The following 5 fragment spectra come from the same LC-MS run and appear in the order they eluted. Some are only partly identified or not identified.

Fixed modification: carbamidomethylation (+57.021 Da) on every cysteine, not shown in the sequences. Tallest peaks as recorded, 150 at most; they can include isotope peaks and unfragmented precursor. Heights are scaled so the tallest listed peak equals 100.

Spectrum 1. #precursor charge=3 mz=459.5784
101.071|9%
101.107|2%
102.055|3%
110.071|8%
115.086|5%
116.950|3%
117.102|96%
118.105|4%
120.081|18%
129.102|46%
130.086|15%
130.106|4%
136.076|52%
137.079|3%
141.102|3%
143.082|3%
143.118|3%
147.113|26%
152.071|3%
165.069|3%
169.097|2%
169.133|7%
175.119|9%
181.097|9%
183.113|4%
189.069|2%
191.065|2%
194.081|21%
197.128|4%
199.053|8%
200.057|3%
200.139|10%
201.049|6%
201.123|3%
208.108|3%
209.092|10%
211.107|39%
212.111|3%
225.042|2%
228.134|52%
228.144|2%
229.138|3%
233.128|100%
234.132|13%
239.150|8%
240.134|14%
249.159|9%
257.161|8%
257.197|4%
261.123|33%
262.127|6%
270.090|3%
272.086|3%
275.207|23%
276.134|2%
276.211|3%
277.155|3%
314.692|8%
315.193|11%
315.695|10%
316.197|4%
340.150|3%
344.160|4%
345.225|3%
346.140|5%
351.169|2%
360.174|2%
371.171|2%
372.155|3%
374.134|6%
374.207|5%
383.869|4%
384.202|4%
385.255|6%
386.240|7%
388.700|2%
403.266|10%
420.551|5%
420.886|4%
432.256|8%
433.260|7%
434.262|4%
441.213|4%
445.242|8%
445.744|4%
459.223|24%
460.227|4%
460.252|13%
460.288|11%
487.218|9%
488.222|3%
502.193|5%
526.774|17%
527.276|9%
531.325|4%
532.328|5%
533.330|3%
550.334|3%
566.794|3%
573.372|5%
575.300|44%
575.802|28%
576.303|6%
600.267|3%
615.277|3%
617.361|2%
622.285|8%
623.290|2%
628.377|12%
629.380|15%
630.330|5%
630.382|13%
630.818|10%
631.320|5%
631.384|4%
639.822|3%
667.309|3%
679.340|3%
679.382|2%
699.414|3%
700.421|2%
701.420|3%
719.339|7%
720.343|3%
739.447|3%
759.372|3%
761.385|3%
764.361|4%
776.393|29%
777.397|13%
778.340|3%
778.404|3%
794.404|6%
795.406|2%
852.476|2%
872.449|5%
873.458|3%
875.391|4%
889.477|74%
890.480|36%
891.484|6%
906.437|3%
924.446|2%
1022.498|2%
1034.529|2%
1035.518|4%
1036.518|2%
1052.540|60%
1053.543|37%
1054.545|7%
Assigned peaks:
imm(Q): 101.071
imm(K): 101.107
imm(E): 102.055
imm(F): 120.081
y1-H2O: 129.102
y1-NH3: 130.086
y1-H2O M+1: 130.106
imm(Y): 136.076
imm(Y) M+1: 137.079
y1: 147.113
a2: 200.139
b2-NH3: 211.107
b2-NH3 M+1: 212.111
b2: 228.134
b2 M+1: 229.138
PY-CO internal: 233.128
PY-CO internal M+1: 234.132
YL-CO internal: 249.159
QK internal: 257.161
y2-H2O: 257.197
PY internal: 261.123
PY internal M+1: 262.127
y2: 275.207
FQ internal: 276.134
y2 M+1: 276.211
YL internal: 277.155
LD(-h2o)E internal: 340.150
D(-h2o)EF internal: 374.134
PYL internal: 374.207
y9+++: 383.869
y9+++ M+1: 384.202
y3-H2O: 385.255
y3-NH3: 386.240
y6++: 388.700
y3: 403.266
y7++: 445.242
y7++ M+1: 445.744
LD(-h2o)EF internal: 487.218
LD(-h2o)EF internal M+1: 488.222
D(-h2o)EFQ internal: 502.193
y8++: 526.774
y8++ M+1: 527.276
y4-H2O: 532.328
y4-H2O M+1: 533.330
y4: 550.334
y9++: 575.300
y9++ M+1: 575.802
y9++ M+2: 576.303
PYLD(-h2o)E internal: 600.267
y10-H2O++: 630.330
y10-NH3++: 630.818
y10-NH3++ M+1: 631.320
y5: 679.382
y6-NH3: 759.372
y6: 776.393
y6 M+1: 777.397
y6 M+2: 778.404
y7-NH3: 872.449
y7-NH3 M+1: 873.458
y7: 889.477
y7 M+1: 890.480
y7 M+2: 891.484
y8-H2O: 1034.529
y8-NH3: 1035.518
y8-NH3 M+1: 1036.518
y8: 1052.540
y8 M+1: 1053.543
y8 M+2: 1054.545
Best hit: VQPYLD(-h2o)EFQKK (prob. 65%) / VQPYLDE(-h2o)FQKK (prob. 25%)
Measured neutral mass: 1375.713 Da

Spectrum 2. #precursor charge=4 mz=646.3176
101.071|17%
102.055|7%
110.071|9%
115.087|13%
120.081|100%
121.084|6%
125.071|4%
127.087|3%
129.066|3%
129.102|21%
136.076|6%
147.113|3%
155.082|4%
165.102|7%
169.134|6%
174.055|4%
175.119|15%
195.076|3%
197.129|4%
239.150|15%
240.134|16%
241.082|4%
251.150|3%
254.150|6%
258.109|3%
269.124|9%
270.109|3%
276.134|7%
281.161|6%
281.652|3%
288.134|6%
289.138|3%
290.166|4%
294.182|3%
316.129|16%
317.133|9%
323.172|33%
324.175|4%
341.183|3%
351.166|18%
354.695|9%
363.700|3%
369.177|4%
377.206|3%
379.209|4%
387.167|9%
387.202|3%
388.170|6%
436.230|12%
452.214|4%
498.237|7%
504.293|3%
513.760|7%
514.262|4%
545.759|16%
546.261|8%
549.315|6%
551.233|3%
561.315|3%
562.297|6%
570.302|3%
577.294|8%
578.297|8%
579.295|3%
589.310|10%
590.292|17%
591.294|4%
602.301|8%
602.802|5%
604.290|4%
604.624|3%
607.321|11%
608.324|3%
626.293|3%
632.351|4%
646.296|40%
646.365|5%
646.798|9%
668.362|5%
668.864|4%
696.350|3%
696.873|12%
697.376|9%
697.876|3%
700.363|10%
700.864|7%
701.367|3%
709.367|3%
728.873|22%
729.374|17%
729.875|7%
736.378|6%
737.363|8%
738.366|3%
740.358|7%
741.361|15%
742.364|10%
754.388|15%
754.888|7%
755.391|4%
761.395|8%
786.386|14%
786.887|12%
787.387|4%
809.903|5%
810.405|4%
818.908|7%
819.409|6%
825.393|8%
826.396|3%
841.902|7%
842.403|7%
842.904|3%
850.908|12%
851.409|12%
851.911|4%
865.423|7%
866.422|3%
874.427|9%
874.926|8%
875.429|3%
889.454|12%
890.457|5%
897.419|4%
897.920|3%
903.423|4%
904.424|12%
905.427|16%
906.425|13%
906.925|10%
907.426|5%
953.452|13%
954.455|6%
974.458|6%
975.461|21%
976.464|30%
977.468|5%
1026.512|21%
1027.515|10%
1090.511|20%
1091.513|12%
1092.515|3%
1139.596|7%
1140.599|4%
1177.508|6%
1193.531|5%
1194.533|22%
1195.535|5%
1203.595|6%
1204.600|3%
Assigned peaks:
a1: 101.071
imm(E): 102.055
imm(H): 110.071
b2-H2O++: 120.081
GP-CO internal: 127.087
GP internal: 155.082
PV-CO internal: 169.134
y1: 175.119
PD(-h2o) internal: 195.076
PV internal: 197.129
b2-H2O: 239.150
b2-NH3: 240.134
IH internal: 251.150
GPV internal: 254.150
QE internal: 258.109
DGP internal: 270.109
FQ internal: 276.134
KPD(-h2o) internal: 323.172
KPD(-h2o) internal M+1: 324.175
PD(-h2o)GV internal: 351.166
DGPV internal: 369.177
y3: 379.209
y4: 436.230
PD(-h2o)GVF internal: 498.237
y9-CH4SO++: 513.760
y9-CH4SO++ M+1: 514.262
y9++: 545.759
y9++ M+1: 546.261
y5: 549.315
y10-CH4SO++: 570.302
b6-H2O: 589.310
b6-NH3: 590.292
b6-NH3 M+1: 591.294
y10++: 602.301
y10++ M+1: 602.802
b6: 607.321
b6 M+1: 608.324
PD(-h2o)GVFQ internal: 626.293
y6-CH4SO: 632.351
y12-CH4SO++: 668.362
y12-CH4SO++ M+1: 668.864
y6: 696.350
y13-CH4SO++: 696.873
y13-CH4SO++ M+1: 697.376
y13-CH4SO++ M+2: 697.876
y12++: 700.363
y12++ M+1: 700.864
y12++ M+2: 701.367
y13++: 728.873
y13++ M+1: 729.374
y13++ M+2: 729.875
b7-H2O: 736.378
b7-NH3: 737.363
b7-NH3 M+1: 738.366
b7: 754.388
b7 M+1: 755.391
y7-CH4SO: 761.395
y14++: 786.386
y14++ M+1: 786.887
y14++ M+2: 787.387
y15-CH4SO++: 818.908
y15-CH4SO++ M+1: 819.409
y7: 825.393
y7 M+1: 826.396
y15-H2O++: 841.902
y15-H2O++ M+1: 842.403
y15-H2O++ M+2: 842.904
y15++: 850.908
y15++ M+1: 851.409
y15++ M+2: 851.911
b8-NH3: 865.423
b8-NH3 M+1: 866.422
y8-CH4SO: 889.454
y8-CH4SO M+1: 890.457
y8: 953.452
y8 M+1: 954.455
y9-CH4SO: 1026.512
y9-CH4SO M+1: 1027.515
y9: 1090.511
y9 M+1: 1091.513
y9 M+2: 1092.515
y10-CH4SO: 1139.596
y10-CH4SO M+1: 1140.599
y10: 1203.595
y10 M+1: 1204.600
Best hit: QKPD(-h2o)GVFQEDGPVIHQEM(ox)IGGFR (prob. 75%) / something unlisted (prob. 25%)
Measured neutral mass: 2581.241 Da

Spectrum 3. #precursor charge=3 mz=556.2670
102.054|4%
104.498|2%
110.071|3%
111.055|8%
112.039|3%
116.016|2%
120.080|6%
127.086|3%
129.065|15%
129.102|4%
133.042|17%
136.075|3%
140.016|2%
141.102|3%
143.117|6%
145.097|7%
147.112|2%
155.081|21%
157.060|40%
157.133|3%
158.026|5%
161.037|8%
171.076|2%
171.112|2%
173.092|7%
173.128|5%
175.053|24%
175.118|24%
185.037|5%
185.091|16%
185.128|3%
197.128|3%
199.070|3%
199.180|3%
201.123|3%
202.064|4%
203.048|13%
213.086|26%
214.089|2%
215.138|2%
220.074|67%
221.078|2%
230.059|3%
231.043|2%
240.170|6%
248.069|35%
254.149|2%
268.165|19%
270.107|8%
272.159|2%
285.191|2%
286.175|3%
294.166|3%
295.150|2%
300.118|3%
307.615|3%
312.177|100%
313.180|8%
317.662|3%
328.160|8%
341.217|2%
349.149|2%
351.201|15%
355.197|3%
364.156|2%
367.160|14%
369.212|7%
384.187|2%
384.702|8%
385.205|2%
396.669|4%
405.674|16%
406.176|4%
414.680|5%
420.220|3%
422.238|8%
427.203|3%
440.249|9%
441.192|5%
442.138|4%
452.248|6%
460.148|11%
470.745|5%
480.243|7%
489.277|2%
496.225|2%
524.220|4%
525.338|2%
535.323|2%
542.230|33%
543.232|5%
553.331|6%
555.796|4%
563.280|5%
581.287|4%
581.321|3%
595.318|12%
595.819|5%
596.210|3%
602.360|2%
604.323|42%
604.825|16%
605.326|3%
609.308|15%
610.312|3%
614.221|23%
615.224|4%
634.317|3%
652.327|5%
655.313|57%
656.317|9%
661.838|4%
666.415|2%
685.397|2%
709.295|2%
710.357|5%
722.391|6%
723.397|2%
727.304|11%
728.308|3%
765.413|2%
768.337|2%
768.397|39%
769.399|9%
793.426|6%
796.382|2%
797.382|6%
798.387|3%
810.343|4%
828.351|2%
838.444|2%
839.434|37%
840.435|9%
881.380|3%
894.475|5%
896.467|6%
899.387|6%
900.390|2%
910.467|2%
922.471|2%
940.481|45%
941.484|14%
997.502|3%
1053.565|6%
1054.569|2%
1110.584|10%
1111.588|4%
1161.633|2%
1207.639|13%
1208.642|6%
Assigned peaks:
imm(H): 110.071
PG-CO internal: 127.086
a1: 133.042
GL-CO internal: 143.117
TA-CO internal: 145.097
PG internal: 155.081
AL-CO internal: 157.133
GL internal: 171.112
TA internal: 173.092
y1: 175.118
SP internal: 185.091
AL internal: 185.128
LT-H2O internal: 197.128
PD internal: 213.086
PD internal M+1: 214.089
LT internal: 215.138
a2: 220.074
a2 M+1: 221.078
b2-H2O: 230.059
b2: 248.069
GLT-H2O internal: 254.149
PGL internal: 268.165
DPG internal: 270.107
GLT internal: 272.159
LTA internal: 286.175
y2-H2O: 294.166
y2-NH3: 295.150
SPD internal: 300.118
y2: 312.177
y2 M+1: 313.180
y5++: 328.160
PDPG internal: 367.160
PGLT internal: 369.212
y6++: 384.702
y6++ M+1: 385.205
y7++: 420.220
y3: 427.203
PGLTA internal: 440.249
b4-H2O: 442.138
b4: 460.148
y8++: 470.745
PDPGL internal: 480.243
y4-H2O: 524.220
y4: 542.230
y4 M+1: 543.232
PGLTAL internal: 553.331
PDPGLT internal: 581.287
y11-H2O++: 595.318
y11-H2O++ M+1: 595.819
b6-H2O: 596.210
y11++: 604.323
y11++ M+1: 604.825
y11++ M+2: 605.326
b6: 614.221
b6 M+1: 615.224
y5: 655.313
y5 M+1: 656.317
y12++: 661.838
b7-H2O: 709.295
y13++: 710.357
b7: 727.304
b7 M+1: 728.308
y6: 768.397
y6 M+1: 769.399
b8-H2O: 810.343
b8: 828.351
y7: 839.434
y7 M+1: 840.435
b9-H2O: 881.380
b9: 899.387
b9 M+1: 900.390
y8-H2O: 922.471
y8: 940.481
y8 M+1: 941.484
y9: 1053.565
y9 M+1: 1054.569
y10: 1110.584
y10 M+1: 1111.588
y11: 1207.639
y11 M+1: 1208.642
Best hit: CSPDPGLTALLS(fo)DHR (prob. 90%)
Formula: C69H111N21O25S; Monoisotopic mass: 1665.7781 Da; Backbone bonds with an ion: 13 of 14; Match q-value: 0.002; Species: Mus musculus; Measured neutral mass: 1665.779 Da

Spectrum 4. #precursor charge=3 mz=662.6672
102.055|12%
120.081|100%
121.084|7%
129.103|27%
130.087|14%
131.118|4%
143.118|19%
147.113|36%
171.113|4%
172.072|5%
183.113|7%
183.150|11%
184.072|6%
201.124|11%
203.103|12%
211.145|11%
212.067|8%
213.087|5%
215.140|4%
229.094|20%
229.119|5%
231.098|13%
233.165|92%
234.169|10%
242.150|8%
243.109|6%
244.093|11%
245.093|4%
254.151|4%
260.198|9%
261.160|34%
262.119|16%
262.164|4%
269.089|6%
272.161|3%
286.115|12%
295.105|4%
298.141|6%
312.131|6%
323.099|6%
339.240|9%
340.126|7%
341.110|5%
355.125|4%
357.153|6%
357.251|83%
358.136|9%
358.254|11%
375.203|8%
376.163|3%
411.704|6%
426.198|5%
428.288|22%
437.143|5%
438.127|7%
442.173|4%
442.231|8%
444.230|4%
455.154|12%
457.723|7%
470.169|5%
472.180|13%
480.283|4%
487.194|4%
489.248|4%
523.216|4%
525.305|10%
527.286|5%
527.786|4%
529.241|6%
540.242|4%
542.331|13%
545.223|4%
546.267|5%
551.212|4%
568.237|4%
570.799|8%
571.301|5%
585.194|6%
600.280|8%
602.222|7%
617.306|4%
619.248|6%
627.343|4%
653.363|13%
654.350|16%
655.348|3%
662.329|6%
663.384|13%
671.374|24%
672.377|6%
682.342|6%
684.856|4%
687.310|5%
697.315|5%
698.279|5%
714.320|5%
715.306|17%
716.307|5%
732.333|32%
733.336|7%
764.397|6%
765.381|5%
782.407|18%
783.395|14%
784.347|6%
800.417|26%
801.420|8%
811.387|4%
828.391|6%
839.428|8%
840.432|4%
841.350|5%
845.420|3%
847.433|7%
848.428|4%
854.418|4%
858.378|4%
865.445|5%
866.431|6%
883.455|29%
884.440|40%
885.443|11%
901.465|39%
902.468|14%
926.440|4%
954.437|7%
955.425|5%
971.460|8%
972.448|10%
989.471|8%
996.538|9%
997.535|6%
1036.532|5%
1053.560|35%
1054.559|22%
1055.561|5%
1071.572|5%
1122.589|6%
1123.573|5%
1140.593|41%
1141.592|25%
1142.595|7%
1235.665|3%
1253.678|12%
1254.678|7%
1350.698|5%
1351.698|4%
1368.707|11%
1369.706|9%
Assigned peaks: no assignments
Best hit: none found
Measured neutral mass: 1984.980 Da

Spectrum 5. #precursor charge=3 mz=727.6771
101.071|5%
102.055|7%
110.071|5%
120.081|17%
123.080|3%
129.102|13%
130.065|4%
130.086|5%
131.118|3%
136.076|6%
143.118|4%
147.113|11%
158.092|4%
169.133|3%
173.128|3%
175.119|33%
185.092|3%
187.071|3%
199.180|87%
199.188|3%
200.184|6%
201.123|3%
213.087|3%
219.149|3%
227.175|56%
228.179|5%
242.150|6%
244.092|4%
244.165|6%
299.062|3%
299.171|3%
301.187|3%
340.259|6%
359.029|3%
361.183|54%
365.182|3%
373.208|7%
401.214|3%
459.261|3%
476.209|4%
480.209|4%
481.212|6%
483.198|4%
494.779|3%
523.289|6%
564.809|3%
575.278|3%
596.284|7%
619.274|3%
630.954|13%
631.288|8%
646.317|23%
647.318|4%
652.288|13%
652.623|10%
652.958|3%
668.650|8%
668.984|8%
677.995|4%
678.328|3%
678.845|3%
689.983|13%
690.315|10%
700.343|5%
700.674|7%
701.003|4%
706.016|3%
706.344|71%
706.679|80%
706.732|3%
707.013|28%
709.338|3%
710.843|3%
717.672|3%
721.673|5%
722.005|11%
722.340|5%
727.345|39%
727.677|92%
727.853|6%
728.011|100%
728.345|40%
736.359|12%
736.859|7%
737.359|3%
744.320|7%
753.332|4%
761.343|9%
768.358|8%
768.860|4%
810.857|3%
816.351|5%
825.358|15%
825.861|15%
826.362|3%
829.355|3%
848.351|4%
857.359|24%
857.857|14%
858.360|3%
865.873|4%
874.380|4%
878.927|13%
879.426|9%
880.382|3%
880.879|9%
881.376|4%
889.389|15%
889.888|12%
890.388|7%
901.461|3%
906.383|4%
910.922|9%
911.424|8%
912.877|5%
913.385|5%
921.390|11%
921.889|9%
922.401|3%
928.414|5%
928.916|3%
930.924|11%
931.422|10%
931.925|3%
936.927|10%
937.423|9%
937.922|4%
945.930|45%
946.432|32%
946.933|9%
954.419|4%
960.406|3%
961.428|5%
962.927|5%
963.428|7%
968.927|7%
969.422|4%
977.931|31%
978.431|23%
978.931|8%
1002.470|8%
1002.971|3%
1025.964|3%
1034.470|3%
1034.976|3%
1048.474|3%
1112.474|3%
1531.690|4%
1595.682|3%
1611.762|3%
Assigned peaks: no assignments
Best hit: no reliable match
Measured neutral mass: 2180.009 Da

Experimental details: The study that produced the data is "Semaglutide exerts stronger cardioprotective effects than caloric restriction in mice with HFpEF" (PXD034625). The sample was prepared from Mus musculus. Aged female mice were fed a high-fat diet with angiotensin II infusion to model HFpEF, then treated with semaglutide, vehicle or pair feeding, and compared with chow controls. Left ventricle and plasma proteomes were measured. The sample: material: blood plasma. Enzyme used for proteolysis: trypsin. The data were collected using HCD fragmentation.